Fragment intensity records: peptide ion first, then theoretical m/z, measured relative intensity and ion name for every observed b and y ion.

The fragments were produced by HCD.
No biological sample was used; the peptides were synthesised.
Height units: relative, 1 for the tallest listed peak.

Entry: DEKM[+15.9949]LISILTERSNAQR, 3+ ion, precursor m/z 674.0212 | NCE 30
#1 175.1190 : 0.093 <y1>
#2 245.0768 : 0.056 <b2>
#3 366.1990 : 0.056 <y6++>
#4 373.1718 : 0.130 <b3>
#5 374.2146 : 0.019 <y3>
#6 481.2441 : 0.056 <y8++>
#7 520.2072 : 0.074 <b4>
#8 537.7861 : 0.074 <y9++>
#9 575.2896 : 0.037 <y5>
#10 594.3282 : 0.074 <y10++>
#11 633.2913 : 0.074 <b5>
#12 637.8442 : 0.796 <y11++>
#13 694.3862 : 0.796 <y12++>
#14 746.3753 : 0.037 <b6>
#15 750.9283 : 1.000 <y13++>
#16 824.4460 : 0.611 <y14++>
#17 888.4935 : 0.093 <y15++>

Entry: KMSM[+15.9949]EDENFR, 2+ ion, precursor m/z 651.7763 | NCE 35
#1 175.1190 : 0.359 <y1>
#2 260.1427 : 0.410 <b2>
#3 322.1874 : 0.103 <y2>
#4 347.1747 : 0.077 <b3>
#5 436.2303 : 0.282 <y3>
#6 478.6925 : 0.077 <y7++>
#7 522.2086 : 0.077 <y8++>
#8 565.2729 : 0.744 <y4>
#9 680.2998 : 0.436 <y5>
#10 738.2797 : 0.128 <b6>
#11 809.3424 : 0.564 <y6>
#12 956.3778 : 0.180 <y7>
#13 1043.4098 : 1.000 <y8>
#14 1174.4503 : 0.487 <y9>

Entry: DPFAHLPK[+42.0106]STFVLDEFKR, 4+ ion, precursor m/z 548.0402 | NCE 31
#1 175.1190 : 0.170 <y1>
#2 213.0870 : 0.160 <b2>
#3 303.2139 : 0.050 <y2>
#4 347.6796 : 0.150 <y5++>
#5 404.2216 : 0.240 <y6++>
#6 450.2823 : 0.220 <y3>
#7 453.7558 : 0.280 <y7++>
#8 474.7505 : 0.130 <b8++>
#9 503.6084 : 0.240 <y12+++>
#10 527.2900 : 0.230 <y8++>
#11 568.2514 : 0.060 <b5>
#12 577.8138 : 0.180 <y9++>
#13 579.3250 : 0.340 <y4>
#14 586.9894 : 0.060 <y14+++>
#15 621.3299 : 0.250 <y10++>
#16 659.6913 : 0.220 <y16+++>
#17 681.3355 : 0.160 <b6>
#18 692.0422 : 0.060 <y17+++>
#19 694.3519 : 0.980 <y5>
#20 706.3826 : 0.060 <y11++>
#21 754.9090 : 0.550 <y12++>
#22 807.4359 : 1.000 <y6>
#23 811.4510 : 0.060 <y13++>
#24 906.5043 : 0.400 <y7>
#25 948.4938 : 0.060 <b8>
#26 1053.5728 : 0.150 <y8>
#27 1241.6525 : 0.040 <y10>

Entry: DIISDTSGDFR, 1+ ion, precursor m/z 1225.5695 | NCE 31
#1 175.1190 : 0.110 <y1>
#2 229.1183 : 0.050 <b2>
#3 322.1874 : 1.000 <y2>
#4 342.2024 : 0.030 <b3>
#5 494.2358 : 0.030 <y4>
#6 581.2678 : 0.030 <y5>
#7 645.3090 : 0.020 <b6>
#8 682.3155 : 0.430 <y6>
#9 797.3424 : 0.030 <y7>
#10 884.3745 : 0.010 <y8>
#11 997.4585 : 0.010 <y9>
#12 1110.5426 : 0.210 <y10>

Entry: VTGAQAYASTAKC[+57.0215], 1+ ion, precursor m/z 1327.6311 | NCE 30
#1 307.1435 : 0.440 <y2>
#2 378.1806 : 0.160 <y3>
#3 457.2405 : 0.270 <b5>
#4 479.2282 : 0.170 <y4>
#5 528.2776 : 0.450 <b6>
#6 566.2603 : 1.000 <y5>
#7 637.2974 : 0.810 <y6>
#8 691.3409 : 0.590 <b7>
#9 762.3781 : 0.450 <b8>
#10 800.3607 : 0.600 <y7>
#11 871.3978 : 0.490 <y8>
#12 999.4564 : 0.130 <y9>
#13 1021.4949 : 0.150 <b11>
#14 1127.5150 : 0.270 <y11>